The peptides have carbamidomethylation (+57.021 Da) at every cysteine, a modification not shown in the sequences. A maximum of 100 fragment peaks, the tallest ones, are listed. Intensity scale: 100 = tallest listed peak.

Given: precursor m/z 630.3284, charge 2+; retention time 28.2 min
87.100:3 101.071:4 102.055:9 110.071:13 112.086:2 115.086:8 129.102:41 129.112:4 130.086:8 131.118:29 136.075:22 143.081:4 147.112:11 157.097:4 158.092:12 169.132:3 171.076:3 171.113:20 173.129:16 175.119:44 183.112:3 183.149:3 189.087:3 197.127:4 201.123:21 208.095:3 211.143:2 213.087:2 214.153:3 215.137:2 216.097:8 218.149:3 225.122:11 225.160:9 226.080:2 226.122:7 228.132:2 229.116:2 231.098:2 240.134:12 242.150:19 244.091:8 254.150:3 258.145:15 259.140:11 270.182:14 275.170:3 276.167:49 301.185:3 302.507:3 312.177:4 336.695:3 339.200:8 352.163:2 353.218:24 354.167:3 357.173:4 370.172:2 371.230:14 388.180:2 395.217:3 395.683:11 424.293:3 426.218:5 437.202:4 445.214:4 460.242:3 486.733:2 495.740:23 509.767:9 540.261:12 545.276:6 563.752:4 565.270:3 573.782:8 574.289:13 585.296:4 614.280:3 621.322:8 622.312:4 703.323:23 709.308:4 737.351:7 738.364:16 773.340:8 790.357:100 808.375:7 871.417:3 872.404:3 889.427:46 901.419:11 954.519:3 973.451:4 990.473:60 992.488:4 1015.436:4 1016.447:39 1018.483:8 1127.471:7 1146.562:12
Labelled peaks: 175.119 (y1 +R) | 312.177 (y2 +H) | 426.218 (y3 +N) | 540.261 (y4 +N) | 703.323 (y5 +Y) | 352.163 (y5²⁺) | 790.357 (y6 +S) | 395.683 (y6²⁺) | 889.427 (y7 +V) | 445.214 (y7²⁺) | 990.473 (y8 +T) | 495.740 (y8²⁺) | 545.276 (y9²⁺ +V) | 1146.562 (y10 +G) | 573.782 (y10²⁺) | 171.113 (b2 +IG) | 270.182 (b3 +V) | 371.230 (b4 +T) | 158.092 (y1-NH3) | 773.340 (y6-NH3) | 871.417 (y7-H2O) | 872.404 (y7-NH3) | 973.451 (y8-NH3) | 486.733 (y8-H2O²⁺) | 565.270 (y10-NH3²⁺) | 353.218 (b4-H2O) | 621.322 (precursor-H2O²⁺) | 129.102 (int(GV-CO)) | 157.097 (int(GV)) | 173.129 (int(VT-CO)) | 183.112 (int(VT-H2O)) | 201.123 (int(VT)) | 240.134 (int(GVT-H2O)) | 258.145 (int(GVT)) | 110.071 (immonium H) | 112.086 (immonium R-NH3) | 129.112 (immonium R) | 136.075 (immonium Y)
Putative peptide: IGVTVSYNNHR, confident
Modifications: none | Intensity explained: 59% | Cleavages seen: 10 of 10 | Measured neutral mass: 1258.642 Da
Looks chimeric with: LQDYYNANGAK (2+), giving 147.112 (y1) | 218.149 (y2) | 242.150 (b2) | 275.170 (y3) | 357.173 (b3) | 574.289 (y6) | 737.351 (y7)

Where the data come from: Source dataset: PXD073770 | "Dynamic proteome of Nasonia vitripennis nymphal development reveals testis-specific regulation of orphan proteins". Origin (species): Nasonia vitripennis. Proteins were cut into peptides with trypsin. Instrument for these spectra: Q Exactive HF.